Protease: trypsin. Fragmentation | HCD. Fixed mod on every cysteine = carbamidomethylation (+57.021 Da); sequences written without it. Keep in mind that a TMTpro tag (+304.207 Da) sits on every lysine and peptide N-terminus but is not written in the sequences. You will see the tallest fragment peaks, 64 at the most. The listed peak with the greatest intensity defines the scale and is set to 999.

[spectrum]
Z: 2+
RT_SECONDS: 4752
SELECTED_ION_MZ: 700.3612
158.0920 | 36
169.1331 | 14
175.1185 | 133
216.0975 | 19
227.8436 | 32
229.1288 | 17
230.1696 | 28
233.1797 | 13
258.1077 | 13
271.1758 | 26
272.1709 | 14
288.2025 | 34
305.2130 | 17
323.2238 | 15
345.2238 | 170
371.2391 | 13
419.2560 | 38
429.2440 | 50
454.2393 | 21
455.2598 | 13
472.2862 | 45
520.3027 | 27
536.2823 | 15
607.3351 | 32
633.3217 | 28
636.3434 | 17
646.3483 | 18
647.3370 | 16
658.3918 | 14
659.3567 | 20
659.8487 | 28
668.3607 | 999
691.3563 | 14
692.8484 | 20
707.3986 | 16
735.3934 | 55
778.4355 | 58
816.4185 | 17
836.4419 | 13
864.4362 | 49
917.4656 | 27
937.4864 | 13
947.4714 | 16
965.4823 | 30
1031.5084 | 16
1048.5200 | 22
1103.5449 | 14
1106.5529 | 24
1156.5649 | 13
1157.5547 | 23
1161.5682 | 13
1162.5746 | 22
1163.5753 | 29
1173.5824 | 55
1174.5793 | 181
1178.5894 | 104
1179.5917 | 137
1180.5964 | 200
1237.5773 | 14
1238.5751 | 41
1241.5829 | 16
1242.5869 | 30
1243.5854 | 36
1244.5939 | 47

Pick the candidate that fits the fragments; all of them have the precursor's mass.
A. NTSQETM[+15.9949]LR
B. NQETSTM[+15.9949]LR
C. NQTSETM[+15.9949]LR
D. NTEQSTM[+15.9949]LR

NTSQETM[+15.9949]LR, option A. Matching b and y ions: 9 for A, 6 for B, 7 for C and 7 for D.

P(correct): 99%
Assignments: 158.0920 y1-NH3, 175.1185 y1, 271.1758 y2-NH3, 288.2025 y2, 305.2130 cleaved tag, 371.2391 y3-CH4SO, 419.2560 b1, 472.2862 y4-CH4SO, 520.3027 b2, 536.2823 y4, 607.3351 b3, 668.3607 precursor-CH4SO^2+, 691.3563 precursor-H2O^2+, 707.3986 a4, 735.3934 b4, 816.4185 y7-CH4SO, 836.4419 a5, 864.4362 b5, 917.4656 y8-CH4SO, 937.4864 a6, 947.4714 b6-H2O, 965.4823 b6, 1048.5200 b7-CH4SO